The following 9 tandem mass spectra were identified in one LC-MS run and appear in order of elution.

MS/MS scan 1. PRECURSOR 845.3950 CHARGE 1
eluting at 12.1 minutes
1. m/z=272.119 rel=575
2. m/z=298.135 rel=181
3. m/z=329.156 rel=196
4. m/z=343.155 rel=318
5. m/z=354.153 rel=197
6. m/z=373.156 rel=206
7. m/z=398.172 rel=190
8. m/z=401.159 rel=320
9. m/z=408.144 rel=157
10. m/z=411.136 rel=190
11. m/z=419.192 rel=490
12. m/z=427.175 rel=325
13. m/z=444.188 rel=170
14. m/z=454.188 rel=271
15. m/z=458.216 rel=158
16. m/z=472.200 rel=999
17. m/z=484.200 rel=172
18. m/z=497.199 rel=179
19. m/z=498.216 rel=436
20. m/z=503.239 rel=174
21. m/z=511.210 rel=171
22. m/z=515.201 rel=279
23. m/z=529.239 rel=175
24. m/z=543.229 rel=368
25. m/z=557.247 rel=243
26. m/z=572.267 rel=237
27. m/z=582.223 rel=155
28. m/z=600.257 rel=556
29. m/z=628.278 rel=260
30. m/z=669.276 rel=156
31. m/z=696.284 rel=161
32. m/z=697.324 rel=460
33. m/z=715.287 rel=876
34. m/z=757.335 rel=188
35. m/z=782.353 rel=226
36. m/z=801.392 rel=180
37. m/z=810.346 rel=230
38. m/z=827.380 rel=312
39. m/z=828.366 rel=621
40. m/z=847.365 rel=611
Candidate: AEAAEAGNL (confidence 99%)
PTMs: none | Precursor mass error: -5.8 ppm | Organism: Homo sapiens | Observed mass: 844.388 Da
Identified fragments: 503.239 is y5, 272.119 is b3, 343.155 is b4, 472.200 is b5, 543.229 is b6, 600.257 is b7, 557.247 is y6-NH3, 628.278 is y7-NH3, 757.335 is y8-NH3, 454.188 is b5-H2O, 696.284 is b8-H2O, 572.267 is a7, 827.380 is parent-H2O, 828.366 is parent-NH3, 401.159 is int(EAAE)

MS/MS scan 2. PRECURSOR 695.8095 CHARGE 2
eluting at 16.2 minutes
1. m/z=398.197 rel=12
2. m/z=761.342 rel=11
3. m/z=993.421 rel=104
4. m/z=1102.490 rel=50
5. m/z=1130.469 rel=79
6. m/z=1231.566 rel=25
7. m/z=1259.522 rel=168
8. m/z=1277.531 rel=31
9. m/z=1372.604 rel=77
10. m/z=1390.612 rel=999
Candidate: RENTEFTDHEL (confidence 90%)
PTMs: none | Precursor mass error: -8.4 ppm | Organism: Homo sapiens | Observed mass: 1389.604 Da
Identified fragments: 398.197 is y3, 761.342 is y6, 993.421 is b8, 1130.469 is b9, 1259.522 is b10, 1102.490 is a9, 1390.612 is parent

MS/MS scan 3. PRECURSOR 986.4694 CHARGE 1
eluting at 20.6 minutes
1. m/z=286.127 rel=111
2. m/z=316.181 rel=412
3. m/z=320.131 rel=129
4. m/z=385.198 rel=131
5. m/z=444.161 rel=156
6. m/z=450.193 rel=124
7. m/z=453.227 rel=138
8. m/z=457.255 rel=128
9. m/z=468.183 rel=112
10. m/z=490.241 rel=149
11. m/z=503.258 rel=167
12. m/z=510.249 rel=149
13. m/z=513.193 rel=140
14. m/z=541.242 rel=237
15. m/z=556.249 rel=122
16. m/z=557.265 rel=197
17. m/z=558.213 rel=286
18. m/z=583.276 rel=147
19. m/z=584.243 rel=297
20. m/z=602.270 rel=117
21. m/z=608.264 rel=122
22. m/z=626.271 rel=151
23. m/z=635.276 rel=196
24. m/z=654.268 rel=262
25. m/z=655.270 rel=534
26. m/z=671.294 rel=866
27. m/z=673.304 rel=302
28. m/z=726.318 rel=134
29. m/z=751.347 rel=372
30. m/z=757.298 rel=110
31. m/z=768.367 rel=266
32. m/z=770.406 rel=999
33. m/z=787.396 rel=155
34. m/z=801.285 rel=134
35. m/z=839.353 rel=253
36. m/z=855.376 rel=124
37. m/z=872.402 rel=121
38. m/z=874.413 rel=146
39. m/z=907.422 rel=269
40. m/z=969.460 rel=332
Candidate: AEIADGNPSL (confidence 99%)
PTMs: none | Precursor mass error: -9.6 ppm | Organism: Homo sapiens | Observed mass: 985.462 Da
Identified fragments: 316.181 is y3, 602.270 is y6, 673.304 is y7, 385.198 is b4, 557.265 is b6, 671.294 is b7, 768.367 is b8, 855.376 is b9, 584.243 is y6-H2O, 654.268 is b7-NH3, 969.460 is parent-NH3

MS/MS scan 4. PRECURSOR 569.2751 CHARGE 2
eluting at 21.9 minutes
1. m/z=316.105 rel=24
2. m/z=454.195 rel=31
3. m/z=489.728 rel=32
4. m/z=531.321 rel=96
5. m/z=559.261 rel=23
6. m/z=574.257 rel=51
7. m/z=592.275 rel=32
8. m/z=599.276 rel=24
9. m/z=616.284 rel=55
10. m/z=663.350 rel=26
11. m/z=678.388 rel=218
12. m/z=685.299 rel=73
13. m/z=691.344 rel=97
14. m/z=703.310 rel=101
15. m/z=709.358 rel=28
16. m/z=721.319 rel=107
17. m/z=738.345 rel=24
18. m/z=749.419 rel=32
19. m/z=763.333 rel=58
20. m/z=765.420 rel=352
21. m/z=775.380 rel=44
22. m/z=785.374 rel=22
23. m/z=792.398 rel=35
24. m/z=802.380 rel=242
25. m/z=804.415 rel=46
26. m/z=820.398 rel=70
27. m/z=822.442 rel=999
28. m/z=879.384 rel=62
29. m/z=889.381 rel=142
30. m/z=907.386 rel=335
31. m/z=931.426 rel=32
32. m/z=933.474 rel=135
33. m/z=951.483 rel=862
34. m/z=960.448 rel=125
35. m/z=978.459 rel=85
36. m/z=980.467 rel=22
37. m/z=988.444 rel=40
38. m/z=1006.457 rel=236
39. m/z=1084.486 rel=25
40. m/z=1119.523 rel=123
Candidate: GEEGSFRGSVL (confidence 99%)
PTMs: none | Precursor mass error: -9.3 ppm | Organism: Homo sapiens | Observed mass: 1136.536 Da
Identified fragments: 531.321 is y5, 678.388 is y6, 765.420 is y7, 822.442 is y8, 951.483 is y9, 763.333 is b7, 907.386 is b9, 454.195 is b9^2, 1006.457 is b10, 933.474 is y9-H2O, 889.381 is b9-H2O, 988.444 is b10-H2O, 879.384 is a9, 978.459 is a10

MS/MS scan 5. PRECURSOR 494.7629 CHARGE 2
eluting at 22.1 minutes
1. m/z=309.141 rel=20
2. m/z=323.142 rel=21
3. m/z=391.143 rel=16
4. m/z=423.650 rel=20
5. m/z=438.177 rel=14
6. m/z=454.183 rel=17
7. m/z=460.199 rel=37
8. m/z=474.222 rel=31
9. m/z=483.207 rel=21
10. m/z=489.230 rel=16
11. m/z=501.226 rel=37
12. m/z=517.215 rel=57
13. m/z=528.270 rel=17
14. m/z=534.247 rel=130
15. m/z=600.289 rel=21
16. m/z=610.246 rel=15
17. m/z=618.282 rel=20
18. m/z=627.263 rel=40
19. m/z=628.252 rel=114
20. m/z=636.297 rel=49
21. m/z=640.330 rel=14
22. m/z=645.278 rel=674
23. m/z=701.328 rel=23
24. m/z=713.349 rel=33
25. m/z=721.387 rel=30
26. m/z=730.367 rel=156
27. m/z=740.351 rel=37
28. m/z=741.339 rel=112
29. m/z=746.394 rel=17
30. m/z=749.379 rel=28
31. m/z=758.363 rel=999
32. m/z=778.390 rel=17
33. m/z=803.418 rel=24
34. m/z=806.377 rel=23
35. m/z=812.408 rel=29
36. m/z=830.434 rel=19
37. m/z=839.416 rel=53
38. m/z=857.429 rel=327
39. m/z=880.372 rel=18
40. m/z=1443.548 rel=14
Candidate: KESDGQLVL (confidence 99%)
PTMs: none | Precursor mass error: -12.6 ppm | Organism: Homo sapiens | Observed mass: 987.511 Da
Identified fragments: 460.199 is b4, 517.215 is b5, 645.278 is b6, 323.142 is b6^2, 758.363 is b7, 857.429 is b8, 627.263 is b6-H2O, 628.252 is b6-NH3, 740.351 is b7-H2O, 741.339 is b7-NH3, 839.416 is b8-H2O, 489.230 is a5, 730.367 is a7

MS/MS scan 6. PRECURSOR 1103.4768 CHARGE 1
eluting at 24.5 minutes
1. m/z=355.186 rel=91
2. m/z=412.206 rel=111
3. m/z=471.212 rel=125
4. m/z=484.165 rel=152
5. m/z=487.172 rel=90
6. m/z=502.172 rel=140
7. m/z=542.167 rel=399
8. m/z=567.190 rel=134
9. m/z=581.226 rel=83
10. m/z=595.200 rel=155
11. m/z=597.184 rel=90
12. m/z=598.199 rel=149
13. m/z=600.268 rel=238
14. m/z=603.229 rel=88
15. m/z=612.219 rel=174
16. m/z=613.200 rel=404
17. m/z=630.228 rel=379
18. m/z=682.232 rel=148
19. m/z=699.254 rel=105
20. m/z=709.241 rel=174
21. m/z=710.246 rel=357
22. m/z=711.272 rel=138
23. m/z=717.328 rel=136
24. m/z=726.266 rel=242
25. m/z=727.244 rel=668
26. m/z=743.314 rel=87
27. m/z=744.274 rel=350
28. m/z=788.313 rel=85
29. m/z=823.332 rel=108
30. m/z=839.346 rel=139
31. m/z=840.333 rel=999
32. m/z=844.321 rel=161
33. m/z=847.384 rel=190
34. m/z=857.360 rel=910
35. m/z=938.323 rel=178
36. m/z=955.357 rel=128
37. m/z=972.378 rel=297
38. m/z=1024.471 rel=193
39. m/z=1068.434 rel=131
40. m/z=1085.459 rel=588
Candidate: QEEDGANIDL (confidence 99%)
PTMs: none | Precursor mass error: -7.5 ppm | Organism: Homo sapiens | Observed mass: 1102.470 Da
Identified fragments: 717.328 is y7, 502.172 is b4, 630.228 is b6, 744.274 is b7, 857.360 is b8, 972.378 is b9, 542.167 is b5-NH3, 612.219 is b6-H2O, 613.200 is b6-NH3, 726.266 is b7-H2O, 727.244 is b7-NH3, 839.346 is b8-H2O, 840.333 is b8-NH3, 955.357 is b9-NH3, 1085.459 is parent-H2O

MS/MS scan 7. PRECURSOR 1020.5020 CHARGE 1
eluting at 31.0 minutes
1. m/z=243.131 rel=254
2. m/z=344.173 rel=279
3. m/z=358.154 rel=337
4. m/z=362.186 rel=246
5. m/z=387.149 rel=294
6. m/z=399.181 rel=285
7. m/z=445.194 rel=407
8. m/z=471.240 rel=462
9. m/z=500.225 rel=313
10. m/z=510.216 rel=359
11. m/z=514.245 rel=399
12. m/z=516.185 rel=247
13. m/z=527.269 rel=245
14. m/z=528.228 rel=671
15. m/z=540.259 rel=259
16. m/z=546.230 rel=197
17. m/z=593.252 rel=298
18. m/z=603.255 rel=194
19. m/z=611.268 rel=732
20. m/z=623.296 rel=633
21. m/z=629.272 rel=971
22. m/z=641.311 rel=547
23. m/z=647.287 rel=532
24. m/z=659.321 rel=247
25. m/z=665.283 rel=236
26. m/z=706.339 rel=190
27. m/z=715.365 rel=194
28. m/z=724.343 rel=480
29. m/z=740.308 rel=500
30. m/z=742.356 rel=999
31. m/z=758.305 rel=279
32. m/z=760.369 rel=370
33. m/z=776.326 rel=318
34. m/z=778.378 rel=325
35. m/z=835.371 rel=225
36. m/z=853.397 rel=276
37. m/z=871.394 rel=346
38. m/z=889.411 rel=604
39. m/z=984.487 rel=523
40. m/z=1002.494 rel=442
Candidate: IEIDSTTEL (confidence 99%)
PTMs: none | Precursor mass error: -7.4 ppm | Organism: Homo sapiens | Observed mass: 1019.495 Da
Identified fragments: 362.186 is y3, 665.283 is y6, 778.378 is y7, 243.131 is b2, 471.240 is b4, 659.321 is b6, 760.369 is b7, 889.411 is b8, 344.173 is y3-H2O, 647.287 is y6-H2O, 540.259 is b5-H2O, 641.311 is b6-H2O, 742.356 is b7-H2O, 871.394 is b8-H2O, 1002.494 is parent-H2O, 358.154 is int(EID), 445.194 is int(EIDS)

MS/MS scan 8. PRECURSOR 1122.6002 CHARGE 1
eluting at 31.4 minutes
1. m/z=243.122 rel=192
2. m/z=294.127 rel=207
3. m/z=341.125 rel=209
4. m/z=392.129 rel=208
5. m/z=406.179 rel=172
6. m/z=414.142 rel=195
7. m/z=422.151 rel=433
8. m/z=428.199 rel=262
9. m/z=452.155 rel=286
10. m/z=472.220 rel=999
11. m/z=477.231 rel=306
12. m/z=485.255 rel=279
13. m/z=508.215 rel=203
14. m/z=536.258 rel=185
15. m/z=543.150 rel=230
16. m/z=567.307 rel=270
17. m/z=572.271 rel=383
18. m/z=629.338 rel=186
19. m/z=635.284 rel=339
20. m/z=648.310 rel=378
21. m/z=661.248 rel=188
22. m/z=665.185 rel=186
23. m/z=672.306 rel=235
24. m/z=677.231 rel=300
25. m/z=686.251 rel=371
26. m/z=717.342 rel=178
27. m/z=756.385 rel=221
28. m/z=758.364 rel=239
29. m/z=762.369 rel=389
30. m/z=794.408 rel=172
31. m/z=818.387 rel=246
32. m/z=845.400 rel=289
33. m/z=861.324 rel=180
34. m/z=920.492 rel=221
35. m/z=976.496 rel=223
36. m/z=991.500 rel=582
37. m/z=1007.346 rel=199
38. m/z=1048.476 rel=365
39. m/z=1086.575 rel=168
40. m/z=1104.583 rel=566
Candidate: YEEILNTKL (confidence 95%)
PTMs: none | Precursor mass error: -3.5 ppm | Organism: Homo sapiens | Observed mass: 1121.593 Da
Identified fragments: 422.151 is b3, 648.310 is b5, 762.369 is b6, 991.500 is b8, 845.400 is b7-H2O, 1104.583 is parent-H2O, 485.255 is int(EEIL)

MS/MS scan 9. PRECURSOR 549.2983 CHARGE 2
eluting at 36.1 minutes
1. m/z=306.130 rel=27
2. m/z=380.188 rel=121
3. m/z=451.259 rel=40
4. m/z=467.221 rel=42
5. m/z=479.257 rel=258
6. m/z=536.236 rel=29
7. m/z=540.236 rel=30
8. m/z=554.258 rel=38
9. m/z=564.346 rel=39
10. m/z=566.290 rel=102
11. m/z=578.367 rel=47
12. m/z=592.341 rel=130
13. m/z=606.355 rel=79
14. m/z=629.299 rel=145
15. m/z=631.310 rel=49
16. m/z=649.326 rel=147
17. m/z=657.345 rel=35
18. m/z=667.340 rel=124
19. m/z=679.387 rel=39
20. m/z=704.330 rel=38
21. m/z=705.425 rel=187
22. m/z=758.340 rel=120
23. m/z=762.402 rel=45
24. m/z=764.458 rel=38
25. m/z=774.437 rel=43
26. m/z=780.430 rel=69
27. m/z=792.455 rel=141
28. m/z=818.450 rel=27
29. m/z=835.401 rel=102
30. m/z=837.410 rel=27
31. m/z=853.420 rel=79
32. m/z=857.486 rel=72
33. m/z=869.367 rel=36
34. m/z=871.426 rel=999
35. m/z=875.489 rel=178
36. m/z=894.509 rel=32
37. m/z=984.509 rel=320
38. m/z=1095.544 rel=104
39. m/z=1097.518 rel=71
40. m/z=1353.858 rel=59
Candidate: IILEHVSTW (confidence 99%)
PTMs: none | Precursor mass error: -8.8 ppm | Organism: Homo sapiens | Observed mass: 1096.582 Da
Identified fragments: 629.299 is y5, 758.340 is y6, 871.426 is y7, 984.509 is y8, 606.355 is b5, 705.425 is b6, 792.455 is b7, 853.420 is y7-H2O, 774.437 is b7-H2O, 875.489 is b8-H2O, 578.367 is a5, 764.458 is a7, 380.188 is int(LEH), 479.257 is int(LEHV)

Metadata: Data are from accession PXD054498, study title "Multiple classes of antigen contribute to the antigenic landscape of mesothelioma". The sample was sourced from Homo sapiens. Sample details: material: pleural effusion cells; clinical group: epithelioid malignant pleural mesothelioma; extract: HLA class I peptides (W6/32 immunoprecipitation). The workflow contained no protease digestion step. Mass spectrometer: Bruker Daltonics timsTOF series.